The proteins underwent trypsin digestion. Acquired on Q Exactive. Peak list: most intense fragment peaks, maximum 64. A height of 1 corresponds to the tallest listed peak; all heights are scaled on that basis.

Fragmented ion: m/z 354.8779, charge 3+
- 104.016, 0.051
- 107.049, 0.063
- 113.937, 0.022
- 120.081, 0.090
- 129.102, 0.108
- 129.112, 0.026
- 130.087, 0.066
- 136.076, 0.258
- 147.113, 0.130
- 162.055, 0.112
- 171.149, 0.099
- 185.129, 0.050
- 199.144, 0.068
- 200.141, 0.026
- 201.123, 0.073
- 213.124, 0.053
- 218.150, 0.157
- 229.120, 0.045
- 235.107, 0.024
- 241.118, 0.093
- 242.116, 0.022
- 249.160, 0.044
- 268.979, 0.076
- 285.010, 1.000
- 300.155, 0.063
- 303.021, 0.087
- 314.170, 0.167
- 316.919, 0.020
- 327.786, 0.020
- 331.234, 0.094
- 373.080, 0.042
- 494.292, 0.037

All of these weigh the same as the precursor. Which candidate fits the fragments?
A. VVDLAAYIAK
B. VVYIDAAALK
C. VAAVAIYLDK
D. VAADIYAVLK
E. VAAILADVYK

A; VVDLAAYIAK.

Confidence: very high, 99%
Fragment ions:
y_1: 147.113
y_2: 218.150
y_3: 331.234
y_4: 494.292
b_2: 199.144
b_3: 314.170
y_1-H2O: 129.102
y_1-NH3: 130.087
y_2-H2O: 200.141
y_2-NH3: 201.123
a_2: 171.149
int(DLA): 300.155
Y immonium: 136.076